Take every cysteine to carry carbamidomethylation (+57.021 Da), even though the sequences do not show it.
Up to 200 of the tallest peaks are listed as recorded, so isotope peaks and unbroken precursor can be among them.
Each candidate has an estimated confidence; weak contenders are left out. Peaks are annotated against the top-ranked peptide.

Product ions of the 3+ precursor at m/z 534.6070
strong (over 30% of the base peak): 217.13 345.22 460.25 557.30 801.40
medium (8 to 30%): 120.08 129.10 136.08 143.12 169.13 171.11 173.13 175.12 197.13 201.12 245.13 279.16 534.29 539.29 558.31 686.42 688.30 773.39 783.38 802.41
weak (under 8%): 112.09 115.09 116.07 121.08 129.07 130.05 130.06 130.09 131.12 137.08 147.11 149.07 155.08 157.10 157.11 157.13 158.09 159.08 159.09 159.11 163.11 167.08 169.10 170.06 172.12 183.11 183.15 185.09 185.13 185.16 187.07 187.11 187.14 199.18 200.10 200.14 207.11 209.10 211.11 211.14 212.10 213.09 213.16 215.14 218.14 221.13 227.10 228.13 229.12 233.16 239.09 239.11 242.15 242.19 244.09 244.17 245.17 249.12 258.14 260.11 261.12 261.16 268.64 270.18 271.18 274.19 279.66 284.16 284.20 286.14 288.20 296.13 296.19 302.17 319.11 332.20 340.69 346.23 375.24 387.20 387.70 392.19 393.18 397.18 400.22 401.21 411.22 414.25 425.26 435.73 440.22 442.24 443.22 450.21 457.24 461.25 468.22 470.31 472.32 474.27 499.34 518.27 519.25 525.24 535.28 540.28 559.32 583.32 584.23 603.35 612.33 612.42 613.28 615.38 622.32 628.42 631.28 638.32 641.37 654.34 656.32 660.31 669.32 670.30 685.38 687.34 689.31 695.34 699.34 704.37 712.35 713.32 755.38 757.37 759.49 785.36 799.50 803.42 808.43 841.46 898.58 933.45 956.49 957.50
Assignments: 175.12 = y1 +R | 288.20 = y2 +L | 345.22 = y3 +G | 460.25 = y4 +D | 557.30 = y5 +P | 279.16 = y5 2+ | 704.37 = y6 +F | 401.21 = y7 2+ +P | 159.08 = b2 +GT | 296.13 = b3 +H | 397.18 = b4 +T | 468.22 = b5 +A | 631.28 = b6 +Y | 688.30 = b7 +G | 157.11 = y1-H2O | 158.09 = y1-NH3 | 271.18 = y2-NH3 | 442.24 = y4-H2O | 443.22 = y4-NH3 | 539.29 = y5-H2O | 540.28 = y5-NH3 | 687.34 = y6-NH3 | 450.21 = b5-H2O | 613.28 = b6-H2O | 670.30 = b7-H2O | 783.38 = b8-H2O | 392.19 = b8-H2O 2+ | 440.22 = a5 | 660.31 = a7 | 801.40 = precursor 2+ | 143.12 = int. GL-CO | 171.11 = int. GL | 183.15 = int. LP-CO | 185.09 = int. PD-CO | 211.14 = int. LP | 213.09 = int. PD | 217.13 = int. PF-CO | 239.11 = int. TH | 245.13 = int. PF | 286.14 = int. DGL | 112.09 = imm(R-NH3) | 120.08 = imm(F) | 136.08 = imm(Y) | 121.08 = imm(F) isotope | 137.08 = imm(Y) isotope | 172.12 = int. GL isotope | 218.14 = int. PF-CO isotope | 279.66 = y5 2+ isotope | 346.23 = y3 isotope | 461.25 = y4 isotope | 558.31 = y5 isotope | 689.31 = b7 isotope
Top hit: GTHTAYGLPFPDGLR, probability 98%
PTMs: none | Formula: C73H108N20O21 | Calculated monoisotopic mass: 1600.7998 Da | Matched intensity: 61% | Bond coverage: 13 of 14 | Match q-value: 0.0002 | Protein match: Phosphoribosylaminoimidazole-succinocarboxamide synthase (purC, Q1DAL4) | Location: 122-136 | Protein's organism: Myxococcus xanthus | Precursor neutral mass: 1600.799 Da

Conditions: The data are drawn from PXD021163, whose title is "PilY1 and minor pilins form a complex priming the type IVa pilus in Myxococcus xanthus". The sample derives from Myxococcus xanthus DK 1622. Cells lysed in 2% SLS at 95 °C, reduced (TCEP), alkylated (iodoacetamide), acetone precipitated, trypsin digested, C18 desalted; nanoLC C18 120 min gradient on Q Exactive Plus, data-dependent MS/MS, label-free quantification (iBAQ). The sample: strain: DK1622 derivative. Proteins were proteolysed with trypsin.